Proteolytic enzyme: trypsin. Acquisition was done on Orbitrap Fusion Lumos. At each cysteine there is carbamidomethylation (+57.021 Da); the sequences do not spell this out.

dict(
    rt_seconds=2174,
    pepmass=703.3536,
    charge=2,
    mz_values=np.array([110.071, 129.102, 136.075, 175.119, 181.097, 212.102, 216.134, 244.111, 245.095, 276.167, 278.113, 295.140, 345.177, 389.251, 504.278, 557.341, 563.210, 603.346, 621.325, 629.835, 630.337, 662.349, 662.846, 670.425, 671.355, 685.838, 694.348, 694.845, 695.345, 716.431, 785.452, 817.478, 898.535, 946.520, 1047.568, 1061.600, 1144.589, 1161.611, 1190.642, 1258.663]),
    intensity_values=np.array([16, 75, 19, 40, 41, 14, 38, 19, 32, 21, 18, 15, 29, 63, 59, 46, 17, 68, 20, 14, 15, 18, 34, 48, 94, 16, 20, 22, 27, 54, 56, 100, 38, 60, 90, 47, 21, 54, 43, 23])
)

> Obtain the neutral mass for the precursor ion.
First m/z − 1.00728, then × 2: 1404.693 Da.

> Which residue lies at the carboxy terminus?
R, that is, arginine.

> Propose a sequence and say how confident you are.
  M(ox)PNTETLVDITR (very high, 99%)

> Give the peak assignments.
y1 at 175.119; b2-CH4SO at 181.097; internal-PN at 212.102; b2 at 245.095; y2 at 276.167; b3-CH4SO at 295.140; y3 at 389.251; y4 at 504.278; y5 at 603.346; y11-NH3(2+) at 621.325; y11(2+) at 629.835; y11(2+) M+1 at 630.337; parent-CH4SO(2+) at 671.355; parent-H2O(2+) at 694.348; parent-NH3(2+) at 694.845; parent-NH3(2+) M+1 at 695.345; y6 at 716.431; y7 at 817.478; y8 at 946.520; y9 at 1047.568; y10-NH3 at 1144.589; y10 at 1161.611; y11 at 1258.663
Likely also present: SKEYIDIPAITR, 2+, precursor 703.39. Ions: b2 at 216.134; b3 at 345.177; y5 at 557.341; y6 at 670.425; y7 at 785.452; y8 at 898.535; y9 at 1061.600; y10 at 1190.642